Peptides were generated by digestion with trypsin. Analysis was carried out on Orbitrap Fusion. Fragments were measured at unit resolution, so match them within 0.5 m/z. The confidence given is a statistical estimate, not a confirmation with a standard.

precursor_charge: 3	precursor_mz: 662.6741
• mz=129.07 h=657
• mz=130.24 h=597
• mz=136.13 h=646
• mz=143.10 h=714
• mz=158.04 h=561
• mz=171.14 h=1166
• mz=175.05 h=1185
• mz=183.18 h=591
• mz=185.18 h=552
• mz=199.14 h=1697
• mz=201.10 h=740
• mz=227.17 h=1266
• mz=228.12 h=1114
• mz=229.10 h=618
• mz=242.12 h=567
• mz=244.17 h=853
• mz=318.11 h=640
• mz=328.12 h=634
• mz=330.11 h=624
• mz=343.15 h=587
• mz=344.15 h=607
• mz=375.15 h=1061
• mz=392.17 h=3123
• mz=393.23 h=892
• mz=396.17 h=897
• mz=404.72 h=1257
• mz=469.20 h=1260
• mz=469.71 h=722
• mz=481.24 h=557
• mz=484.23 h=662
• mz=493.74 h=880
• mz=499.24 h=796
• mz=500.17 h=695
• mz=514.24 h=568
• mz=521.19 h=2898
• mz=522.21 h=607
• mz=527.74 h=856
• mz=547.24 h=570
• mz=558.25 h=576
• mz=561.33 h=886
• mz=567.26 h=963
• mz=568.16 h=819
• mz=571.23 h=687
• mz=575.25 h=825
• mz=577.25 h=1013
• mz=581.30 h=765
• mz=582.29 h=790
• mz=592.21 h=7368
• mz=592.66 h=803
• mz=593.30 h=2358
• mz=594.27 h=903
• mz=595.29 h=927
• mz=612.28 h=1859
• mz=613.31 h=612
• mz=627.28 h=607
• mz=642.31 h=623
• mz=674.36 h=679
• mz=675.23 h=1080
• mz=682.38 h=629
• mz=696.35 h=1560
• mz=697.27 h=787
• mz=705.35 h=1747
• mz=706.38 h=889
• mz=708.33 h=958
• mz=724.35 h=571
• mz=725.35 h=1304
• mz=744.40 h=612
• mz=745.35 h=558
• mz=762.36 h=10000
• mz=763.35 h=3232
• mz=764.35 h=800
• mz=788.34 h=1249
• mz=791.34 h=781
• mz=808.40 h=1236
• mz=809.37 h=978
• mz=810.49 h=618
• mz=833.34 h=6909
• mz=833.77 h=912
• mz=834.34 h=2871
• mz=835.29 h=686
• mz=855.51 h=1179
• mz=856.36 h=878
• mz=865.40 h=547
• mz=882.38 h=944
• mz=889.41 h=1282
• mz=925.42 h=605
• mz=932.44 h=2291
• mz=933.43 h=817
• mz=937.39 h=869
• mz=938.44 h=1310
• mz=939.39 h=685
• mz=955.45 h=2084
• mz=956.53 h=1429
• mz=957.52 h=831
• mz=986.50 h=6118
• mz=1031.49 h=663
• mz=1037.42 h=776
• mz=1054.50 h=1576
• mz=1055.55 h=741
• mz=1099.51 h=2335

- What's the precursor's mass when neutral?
  Evaluating 3 × (m/z − 1.00728) gives 1985.000 Da.

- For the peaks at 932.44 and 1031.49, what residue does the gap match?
  A gap of 99.05 fits valine (V), residue mass 99.07.

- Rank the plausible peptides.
  LNQQQLTEVVAGIAEGC[+57.0215]R
Estimated confidence: confident, 99%

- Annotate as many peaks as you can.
  158.04 = y1-NH3 | 175.05 = y1 | 318.11 = y2-NH3 | 328.12 = a3 | 375.15 = y3-NH3 | 392.17 = y3 | 393.23 = y3 iso1 | 484.23 = b4 | 521.19 = y4 | 522.21 = y4 iso1 | 527.74 = b9²⁺ | 575.25 = y5-NH3 | 577.25 = b10²⁺ | 592.21 = y5 | 595.29 = b5-NH3 | 612.28 = b5 | 613.31 = b5 iso1 | 705.35 = y6 | 706.38 = y6 iso1 | 708.33 = b6-NH3 | 725.35 = b6 | 744.40 = y7-H2O | 762.36 = y7 | 763.35 = y7 iso1 | 808.40 = b7-H2O | 833.34 = y8 | 932.44 = y9 | 933.43 = y9 iso1 | 937.39 = y17²⁺ or b8-H2O | 938.44 = b8-NH3 | 939.39 = b8-NH3 iso1 | 955.45 = b8 | 956.53 = b8 iso1 | 1031.49 = y10 | 1054.50 = b9 | 1055.55 = b9 iso1

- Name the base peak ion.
  The peak at m/z 762.36 is the ion y7, which here means the last 7 residues (GIAEGCR), charge 1+.

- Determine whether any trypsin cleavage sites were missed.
  None.